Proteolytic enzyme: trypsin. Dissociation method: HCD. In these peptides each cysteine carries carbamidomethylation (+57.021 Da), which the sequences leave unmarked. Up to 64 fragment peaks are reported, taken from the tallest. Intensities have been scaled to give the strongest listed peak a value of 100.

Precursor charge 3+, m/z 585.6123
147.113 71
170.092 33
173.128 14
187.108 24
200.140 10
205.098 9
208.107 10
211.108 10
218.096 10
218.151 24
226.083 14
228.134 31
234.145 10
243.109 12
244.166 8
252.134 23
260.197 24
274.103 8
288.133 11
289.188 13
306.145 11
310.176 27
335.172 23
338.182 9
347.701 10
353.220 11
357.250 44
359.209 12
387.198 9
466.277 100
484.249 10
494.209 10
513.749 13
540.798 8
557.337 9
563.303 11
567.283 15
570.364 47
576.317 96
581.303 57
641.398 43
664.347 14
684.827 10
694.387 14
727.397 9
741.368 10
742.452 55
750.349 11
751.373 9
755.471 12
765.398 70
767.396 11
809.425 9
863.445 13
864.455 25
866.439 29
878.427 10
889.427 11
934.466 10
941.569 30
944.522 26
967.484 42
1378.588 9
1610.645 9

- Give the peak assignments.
  m/z 147.11: y1 +K
m/z 466.28: y3 +YR
m/z 581.30: y4 +N(deam)
m/z 694.39: y5 +I
m/z 347.70: y5²⁺
m/z 809.43: y6 +D
m/z 866.44: y7 +G
m/z 967.48: y8 +T
m/z 484.25: y8²⁺
m/z 540.80: y9²⁺ +L
m/z 243.11: b2 +NQ
m/z 226.08: b2-NH3
m/z 274.10: int(TGD)

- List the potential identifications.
  NQDSTELTGDIN(deam)YRK 99%